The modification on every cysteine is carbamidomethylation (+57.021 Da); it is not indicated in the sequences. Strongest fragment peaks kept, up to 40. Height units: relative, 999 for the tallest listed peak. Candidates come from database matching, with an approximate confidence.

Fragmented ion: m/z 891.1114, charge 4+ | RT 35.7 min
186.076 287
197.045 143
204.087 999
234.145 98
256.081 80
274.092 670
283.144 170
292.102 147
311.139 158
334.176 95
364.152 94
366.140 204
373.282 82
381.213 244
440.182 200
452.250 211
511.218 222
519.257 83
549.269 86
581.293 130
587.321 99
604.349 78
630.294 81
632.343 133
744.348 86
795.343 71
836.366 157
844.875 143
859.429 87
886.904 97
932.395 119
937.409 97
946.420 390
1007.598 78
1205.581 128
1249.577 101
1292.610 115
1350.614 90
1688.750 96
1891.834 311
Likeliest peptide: SN[Glycan:HexNAc3Hex6NeuAc1]HTGFLHMDCEIK
Confidence in the match: 0.90
Modified residues: an N-glycan of composition HexNAc3Hex6NeuAc1 on N2
Elemental formula: C142H225N25O76S2
Calculated mass: 3560.3951 Da
Precursor error: +6.0 ppm
Share of listed intensity explained: 57%
Bonds covered: 6 of 13
From protein: Inactive rhomboid protein 2 (RHBDF2, Q6PJF5)
Protein's organism: Homo sapiens
Measured neutral mass: 3560.416 Da
Identified fragments:
549.269 → y_4
795.343 → y_6
932.395 → y_7
1249.577 → y_10
1350.614 → y_11
744.348 → y_12²⁺
440.182 → b_4
186.076 → HexNAc-H2O oxonium
204.087 → HexNAc oxonium
274.092 → NeuAc-H2O oxonium
292.102 → NeuAc oxonium
366.140 → HexHexNAc oxonium
844.875 → Y0²⁺
946.420 → Y1²⁺
1688.750 → Y0
1891.834 → Y1

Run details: Sample source (organism): Homo sapiens. Experimental condition: material: cells (anti-HA immunoprecipitate); genotype: HA-iRhom2 wild type; treatment: GFP control; medium: DMEM high glucose with 10% FBS; extract: anti-HA pull-down, on-bead tryptic digest. The sample was digested using trypsin. Data were collected with HCD fragmentation on Q Exactive.